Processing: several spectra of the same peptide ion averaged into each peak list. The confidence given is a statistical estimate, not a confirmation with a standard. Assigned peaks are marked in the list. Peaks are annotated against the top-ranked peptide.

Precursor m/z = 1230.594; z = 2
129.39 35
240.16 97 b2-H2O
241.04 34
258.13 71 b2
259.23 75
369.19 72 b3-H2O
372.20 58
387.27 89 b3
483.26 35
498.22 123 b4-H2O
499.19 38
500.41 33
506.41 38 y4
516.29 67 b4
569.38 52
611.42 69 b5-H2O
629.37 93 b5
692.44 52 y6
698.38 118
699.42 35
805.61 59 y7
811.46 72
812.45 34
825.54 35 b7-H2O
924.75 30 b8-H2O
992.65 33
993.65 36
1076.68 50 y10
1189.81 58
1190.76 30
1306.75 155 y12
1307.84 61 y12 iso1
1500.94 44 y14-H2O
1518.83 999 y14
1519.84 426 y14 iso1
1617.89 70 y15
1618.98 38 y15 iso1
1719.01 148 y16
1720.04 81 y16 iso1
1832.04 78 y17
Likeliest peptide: EQEEIITVPDTEAAEIGEIMSR - almost certain, 99%
Modifications: none | Explained intensity: 80% | Backbone bonds with an ion: 12 of 21

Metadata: The sample analysed here came from Zea mays. Fragment ions were generated by HCD. Fragment masses are of low resolution, good to about 0.5 m/z.